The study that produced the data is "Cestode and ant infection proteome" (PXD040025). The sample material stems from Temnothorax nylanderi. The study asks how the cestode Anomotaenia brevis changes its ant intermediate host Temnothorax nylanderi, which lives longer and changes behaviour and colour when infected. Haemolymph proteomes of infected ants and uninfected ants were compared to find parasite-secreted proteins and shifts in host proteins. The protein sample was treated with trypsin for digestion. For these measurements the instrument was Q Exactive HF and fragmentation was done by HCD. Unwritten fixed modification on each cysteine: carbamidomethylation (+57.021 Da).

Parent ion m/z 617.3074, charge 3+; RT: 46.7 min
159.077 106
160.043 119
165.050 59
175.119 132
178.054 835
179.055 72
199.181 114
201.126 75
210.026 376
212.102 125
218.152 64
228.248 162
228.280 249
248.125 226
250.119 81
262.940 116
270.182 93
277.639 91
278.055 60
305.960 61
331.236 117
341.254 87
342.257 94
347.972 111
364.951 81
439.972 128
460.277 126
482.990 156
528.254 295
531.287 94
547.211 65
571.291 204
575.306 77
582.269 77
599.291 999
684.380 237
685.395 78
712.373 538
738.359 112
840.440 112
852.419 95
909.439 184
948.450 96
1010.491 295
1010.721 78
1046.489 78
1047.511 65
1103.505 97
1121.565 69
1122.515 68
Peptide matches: {"ERGNAALQTGNYDEAIK": "98%"}
Molecular formula: C77H124N24O29; Share of listed intensity explained: 40%; Bonds covered: 10 of 16; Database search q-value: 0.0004; Stretches of unproven order: E1-A5, A15-K17
Annotated peaks:
y3: 331.24
y4: 460.28
y5: 575.31
y6: 738.36
y7: 852.42
y8: 909.44
y9: 1010.49
b5: 528.25
b6: 599.29
b7: 712.37
b8: 840.44
b6-NH3: 582.27
a7: 684.38